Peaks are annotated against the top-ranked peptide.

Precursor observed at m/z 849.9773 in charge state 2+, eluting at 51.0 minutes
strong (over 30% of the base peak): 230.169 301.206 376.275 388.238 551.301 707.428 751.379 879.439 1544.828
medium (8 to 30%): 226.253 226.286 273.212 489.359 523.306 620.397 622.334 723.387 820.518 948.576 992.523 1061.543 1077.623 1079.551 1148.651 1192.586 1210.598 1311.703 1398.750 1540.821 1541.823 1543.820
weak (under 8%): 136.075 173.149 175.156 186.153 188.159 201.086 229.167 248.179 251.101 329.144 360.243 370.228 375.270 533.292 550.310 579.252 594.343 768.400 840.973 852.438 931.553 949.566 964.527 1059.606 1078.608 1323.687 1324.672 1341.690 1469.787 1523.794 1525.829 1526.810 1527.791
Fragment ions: intact tag = 230.169, b6 = 879.439, y1 = 376.275, b5 = 751.379, y4 = 707.428, b2 = 388.238, b1 = 301.206, b3 = 551.301, y2 = 489.359, b7 = 992.523, b8 = 1079.551, a1 = 273.212, b4 = 622.334, a3 = 523.306, y5 = 820.518, y6 = 948.576, y3 = 620.397, y7 = 1077.623, b8-H2O = 1061.543, y10 = 1398.750, y8 = 1148.651, b9-H2O = 1192.586, a5 = 723.387, y9 = 1311.703, b9 = 1210.598, prec-H2O++ = 840.973, y6-NH3 = 931.553, a2 = 360.243, b10 = 1323.687, a4 = 594.343, Imm-Y = 136.075, a7 = 964.527, y7-H2O = 1059.606, internal-AE = 201.086, b3-H2O = 533.292, internal-AEQ = 329.144, internal-SY = 251.101, b2-H2O = 370.228
Matches:
  (+229.16)-ASYAEQLSMLK(+229.16) [confident]
Modified residues: a TMT 6/10/11-plex tag on the N-terminus and a TMT 6/10/11-plex tag on K11 | Monoisotopic mass: 1697.9428 Da | Mass error: -1.6 ppm | Cleavages seen: 10 of 10 | Protein match: Nuclear mitotic apparatus protein 1 (NUMA1, Q14980) | Residues: 1431-1441 | Organism: Homo sapiens

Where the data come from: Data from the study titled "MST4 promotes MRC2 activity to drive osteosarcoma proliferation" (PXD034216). The sample originates from Homo sapiens. Sample details: strain: SaOS-2; material: osteosarcoma cells; tmt mix: MST4 overexpression and empty vector control, three replicates each. The proteins were cleaved with trypsin. The instrument was Orbitrap Fusion, and the fragmentation method was HCD.